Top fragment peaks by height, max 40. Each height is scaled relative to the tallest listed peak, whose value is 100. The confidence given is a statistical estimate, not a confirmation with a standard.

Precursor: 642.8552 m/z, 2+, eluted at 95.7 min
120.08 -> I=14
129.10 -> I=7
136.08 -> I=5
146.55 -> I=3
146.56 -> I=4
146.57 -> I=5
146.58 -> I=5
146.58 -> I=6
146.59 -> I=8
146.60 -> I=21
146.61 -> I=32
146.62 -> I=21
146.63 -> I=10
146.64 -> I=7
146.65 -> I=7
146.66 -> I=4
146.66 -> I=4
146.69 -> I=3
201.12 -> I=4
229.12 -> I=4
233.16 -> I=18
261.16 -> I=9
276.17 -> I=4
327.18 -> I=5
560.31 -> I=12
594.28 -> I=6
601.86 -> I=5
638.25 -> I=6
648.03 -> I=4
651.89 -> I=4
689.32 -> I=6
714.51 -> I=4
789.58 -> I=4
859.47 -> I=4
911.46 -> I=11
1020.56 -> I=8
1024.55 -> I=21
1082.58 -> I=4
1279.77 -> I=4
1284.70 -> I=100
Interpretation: FIIDAFKGQVF - 90%
Mods: none
Matched intensity: 47%
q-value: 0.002
Precursor neutral mass: 1283.696 Da
Order not shown by the fragments: F1-I2, D4-A5, F6-Q9, V10-F11
Fragment assignments:
120.08,imm(F)
233.16,a2
261.16,b2
560.31,b5
911.46,y8
1020.56,b9
1024.55,y9
1284.70,parent

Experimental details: The specimen is from Homo sapiens. Recorded for this sample: run type: fraction series; strain: SK-N-MC expressing HLA-A*02:01; material: cells; health: Ewing sarcoma; treatment: untreated; extract: HLA class I peptides (bb7.2 immunoprecipitation); fraction: 9. Sample preparation did not include digestion with a protease. The instrument was Orbitrap Fusion.